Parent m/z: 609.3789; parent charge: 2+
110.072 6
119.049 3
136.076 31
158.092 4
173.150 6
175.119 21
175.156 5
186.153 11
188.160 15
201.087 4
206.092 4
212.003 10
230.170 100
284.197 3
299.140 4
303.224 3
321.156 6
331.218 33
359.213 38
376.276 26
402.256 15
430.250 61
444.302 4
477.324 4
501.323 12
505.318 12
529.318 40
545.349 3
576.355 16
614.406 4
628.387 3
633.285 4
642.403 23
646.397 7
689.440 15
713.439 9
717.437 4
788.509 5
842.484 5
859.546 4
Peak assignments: intact tag (230.170) | b2 (430.250) | b3 (529.318) | b1 (359.213) | a1 (331.218) | y1 (376.276) | b4 (642.403) | y3 (576.355) | y4 (689.440) | a2 (402.256) | a3 (501.323) | y2 (505.318) | b5 (713.439) | y5 (788.509) | b6 (842.484) | internal AE (201.087) | y6 (859.546) | a4 (614.406) | internal AVL (284.197)
Peptide: (tmt)-EAVLAEK(tmt)
Assignment confidence: near certain, 99%
Alternatives: none found
Mods: a TMT 6/10/11-plex tag on the N-terminus and a TMT 6/10/11-plex tag on K7; Chemical formula: C49[13C]8H98N10[15N]2O16; Monoisotopic mass: 1216.7433 Da; Error: -0.0 ppm; Bond coverage: 6 of 6; Taxon: Homo sapiens; Measured neutral mass: 1216.743 Da; Order not shown by the fragments: none

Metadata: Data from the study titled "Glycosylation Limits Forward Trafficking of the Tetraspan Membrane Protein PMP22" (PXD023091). The analysed material came from Homo sapiens. Sample conditions: strain: HEK293; material: cell lysate; treatment: anti-myc co-immunoprecipitation (PMP22 bait); extract: anti-myc immunoprecipitate; method: TMT 6-plex, MudPIT LC-MS/MS. The protease here was trypsin. Fragmentation technique: HCD.